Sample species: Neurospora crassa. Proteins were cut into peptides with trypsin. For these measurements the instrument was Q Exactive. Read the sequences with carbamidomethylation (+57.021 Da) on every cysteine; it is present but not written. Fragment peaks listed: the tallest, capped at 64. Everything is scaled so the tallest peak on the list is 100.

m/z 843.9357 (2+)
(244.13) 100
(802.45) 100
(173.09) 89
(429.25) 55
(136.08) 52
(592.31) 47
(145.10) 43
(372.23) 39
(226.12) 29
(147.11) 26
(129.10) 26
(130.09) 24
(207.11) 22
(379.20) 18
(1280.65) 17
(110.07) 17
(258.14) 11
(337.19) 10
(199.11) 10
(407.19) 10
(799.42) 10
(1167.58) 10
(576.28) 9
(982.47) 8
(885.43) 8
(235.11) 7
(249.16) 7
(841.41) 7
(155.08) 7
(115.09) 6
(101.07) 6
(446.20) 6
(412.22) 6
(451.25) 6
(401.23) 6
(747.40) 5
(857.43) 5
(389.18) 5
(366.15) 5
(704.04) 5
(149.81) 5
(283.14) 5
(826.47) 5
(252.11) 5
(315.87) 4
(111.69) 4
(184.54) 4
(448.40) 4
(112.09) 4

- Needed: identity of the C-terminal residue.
  K = lysine.

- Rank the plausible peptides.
  * TAAYLNNHPIYGPQK (prob. 99%)

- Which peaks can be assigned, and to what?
  y1: 147.11
y3: 372.23
y4: 429.25
y5: 592.31
y7: 802.45
y10: 1167.58
b2: 173.09
b3: 244.13
b4: 407.19
b8: 885.43
b9: 982.47
y1-H2O: 129.10
y1-NH3: 130.09
y2-NH3: 258.14
y4-NH3: 412.22
b2-H2O: 155.08
b3-H2O: 226.12
b4-H2O: 389.18
a2: 145.10
a4: 379.20
a8: 857.43
int(AY-CO): 207.11
int(AY): 235.11
int(NH): 252.11
int(GPQ): 283.14
int(NNH): 366.15
int(YGPQ): 446.20
imm Q: 101.07
imm H: 110.07
imm Y: 136.08

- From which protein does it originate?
  Small ribosomal subunit protein bS1m (mrp51, A7UWX2), residues 309 to 323.

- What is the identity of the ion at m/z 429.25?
  m/z 429.25 is assigned as y4, that is, the last 4 residues (GPQK), charge 1+.